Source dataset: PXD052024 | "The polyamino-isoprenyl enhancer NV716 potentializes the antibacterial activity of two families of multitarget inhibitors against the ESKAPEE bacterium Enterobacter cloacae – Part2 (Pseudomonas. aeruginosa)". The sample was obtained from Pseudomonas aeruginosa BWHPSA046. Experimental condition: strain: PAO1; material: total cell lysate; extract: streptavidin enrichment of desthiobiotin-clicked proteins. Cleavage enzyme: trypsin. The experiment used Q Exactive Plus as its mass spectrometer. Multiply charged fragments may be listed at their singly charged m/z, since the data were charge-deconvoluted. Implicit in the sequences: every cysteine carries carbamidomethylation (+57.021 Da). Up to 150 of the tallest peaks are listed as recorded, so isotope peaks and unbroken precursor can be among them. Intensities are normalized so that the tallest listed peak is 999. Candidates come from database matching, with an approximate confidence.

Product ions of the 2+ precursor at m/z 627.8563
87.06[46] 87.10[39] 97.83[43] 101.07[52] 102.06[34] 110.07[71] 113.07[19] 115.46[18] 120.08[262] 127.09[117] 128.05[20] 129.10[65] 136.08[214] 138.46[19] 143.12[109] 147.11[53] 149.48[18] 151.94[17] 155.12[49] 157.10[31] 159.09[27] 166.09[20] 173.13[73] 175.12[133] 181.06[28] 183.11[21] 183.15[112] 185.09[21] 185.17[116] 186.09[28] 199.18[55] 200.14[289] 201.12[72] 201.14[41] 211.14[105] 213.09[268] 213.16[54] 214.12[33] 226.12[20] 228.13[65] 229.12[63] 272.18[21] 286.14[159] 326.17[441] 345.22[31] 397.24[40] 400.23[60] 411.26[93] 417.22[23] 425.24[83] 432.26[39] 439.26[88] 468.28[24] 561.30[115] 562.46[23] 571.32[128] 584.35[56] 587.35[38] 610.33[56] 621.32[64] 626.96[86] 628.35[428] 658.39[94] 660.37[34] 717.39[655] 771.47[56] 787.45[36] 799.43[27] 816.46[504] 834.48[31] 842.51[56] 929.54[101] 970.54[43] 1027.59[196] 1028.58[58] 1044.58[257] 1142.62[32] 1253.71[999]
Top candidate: LPDIVGVELSGR (prob. 99%)
Modified residues: none | Elemental formula: C55H95N15O18 | Precursor error: +0.1 ppm | Intensity explained: 38% | Observed mass: 1253.698 Da | Residues whose order the peaks leave open: L9-G11
Fragment assignments:
175.12 y1
432.26 y4
561.30 y5
660.37 y6
717.39 y7
816.46 y8
929.54 y9
1044.58 y10
571.32 y11++
211.14 b2
326.17 b3
439.26 b4
799.43 y8-NH3
183.15 a2
411.26 a4
286.14 internal-GVE
425.24 internal-PDIV
102.06 imm E